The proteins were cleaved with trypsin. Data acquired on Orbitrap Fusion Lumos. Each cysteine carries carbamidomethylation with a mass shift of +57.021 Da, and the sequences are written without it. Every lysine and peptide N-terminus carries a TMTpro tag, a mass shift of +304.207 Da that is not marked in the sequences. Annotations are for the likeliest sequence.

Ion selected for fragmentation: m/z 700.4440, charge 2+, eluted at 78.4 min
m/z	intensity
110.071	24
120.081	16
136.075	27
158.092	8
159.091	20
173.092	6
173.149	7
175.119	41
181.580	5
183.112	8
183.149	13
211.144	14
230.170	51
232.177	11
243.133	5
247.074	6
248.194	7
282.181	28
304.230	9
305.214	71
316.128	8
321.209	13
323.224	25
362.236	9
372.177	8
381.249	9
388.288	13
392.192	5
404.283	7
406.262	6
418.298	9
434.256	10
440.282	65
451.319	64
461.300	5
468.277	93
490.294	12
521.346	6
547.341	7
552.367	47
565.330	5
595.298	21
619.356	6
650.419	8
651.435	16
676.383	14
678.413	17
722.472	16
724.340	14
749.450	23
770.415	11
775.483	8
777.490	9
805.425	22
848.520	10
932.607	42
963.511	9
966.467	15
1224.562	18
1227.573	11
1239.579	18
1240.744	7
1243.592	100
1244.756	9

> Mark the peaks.
136.08,imm. Y
282.18,int. PLA
305.21,cleaved tag
381.25,int. PLAV
440.28,a1
451.32,y1
468.28,b1
552.37,y2
565.33,b2
650.42,a3
651.44,y3
678.41,b3
722.47,y4
749.45,b4
848.52,b5
932.61,y6

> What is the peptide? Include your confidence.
{"YPLAVTK": 0.99}